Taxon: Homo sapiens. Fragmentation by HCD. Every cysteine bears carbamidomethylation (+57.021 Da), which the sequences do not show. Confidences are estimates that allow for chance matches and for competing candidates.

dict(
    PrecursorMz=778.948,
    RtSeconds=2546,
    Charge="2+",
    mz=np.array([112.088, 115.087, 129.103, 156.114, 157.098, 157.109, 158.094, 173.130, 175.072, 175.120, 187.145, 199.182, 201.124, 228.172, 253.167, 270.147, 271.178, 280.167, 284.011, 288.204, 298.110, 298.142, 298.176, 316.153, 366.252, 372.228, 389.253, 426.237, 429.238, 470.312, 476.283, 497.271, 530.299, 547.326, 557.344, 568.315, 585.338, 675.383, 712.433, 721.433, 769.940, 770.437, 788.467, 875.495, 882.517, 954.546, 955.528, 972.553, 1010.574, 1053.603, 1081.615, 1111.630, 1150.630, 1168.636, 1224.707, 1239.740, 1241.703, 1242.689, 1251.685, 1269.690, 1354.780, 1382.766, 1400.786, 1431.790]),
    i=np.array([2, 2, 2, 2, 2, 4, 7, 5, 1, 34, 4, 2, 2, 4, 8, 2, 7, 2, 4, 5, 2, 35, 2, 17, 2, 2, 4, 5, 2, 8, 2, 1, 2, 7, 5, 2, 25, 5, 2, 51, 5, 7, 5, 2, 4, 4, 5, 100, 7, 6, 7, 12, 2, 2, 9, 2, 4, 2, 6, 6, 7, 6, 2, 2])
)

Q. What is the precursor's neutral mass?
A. Taking the proton mass 1.00728 off the m/z and then multiplying by 2 gives 1555.881 Da.

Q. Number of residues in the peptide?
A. 14 residues long.

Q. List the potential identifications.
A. N(deam)SILRPSLQASTLR
Match probability: 99%

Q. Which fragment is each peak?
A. y1 at 175.120, y2 at 288.204, y3 at 389.253, y4 at 476.283, y5 at 547.326, y6 at 675.383, y7 at 788.467, y8 at 875.495, y9 at 972.553, y13^2 at 721.433, b3 at 316.153, b4 at 429.238, b5 at 585.338, b8 at 882.517, b9 at 1010.574, b10 at 1081.615, b11 at 1168.636, b12 at 1269.690, b13 at 1382.766, y1-H2O at 157.109, y1-NH3 at 158.094, y2-NH3 at 271.178, y3-NH3 at 372.228, y5-NH3 at 530.299, y9-H2O at 954.546, y9-NH3 at 955.528, y10-NH3 at 1111.630, y11-NH3 at 1224.707, y13-H2O^2 at 712.433, b3-H2O at 298.142, b5-NH3 at 568.315, b9-NH3^2 at 497.271, b11-H2O at 1150.630, b12-H2O at 1251.685, a2 at 175.072, a5 at 557.344, a13 at 1354.780, precursor-H2O^2 at 769.940, precursor-NH3^2 at 770.437, int. SI-CO at 173.130, int. SI at 201.124, int. PSL-H2O at 280.167, int. PSL at 298.176, int. PSLQ at 426.237, int. SILR at 470.312, Imm-R-NH3 at 112.088

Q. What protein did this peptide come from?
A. Glutathione hydrolase 5 proenzyme (GGT5, P36269), residues 186 to 199.

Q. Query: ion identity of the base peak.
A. The signal at m/z 972.553 corresponds to y9, namely the last 9 residues (PSLQASTLR), charge 1+.

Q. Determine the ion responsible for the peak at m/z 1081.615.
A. The m/z 1081.615 peak is b10, meaning the first 10 residues (NSILRPSLQA), charge 1+.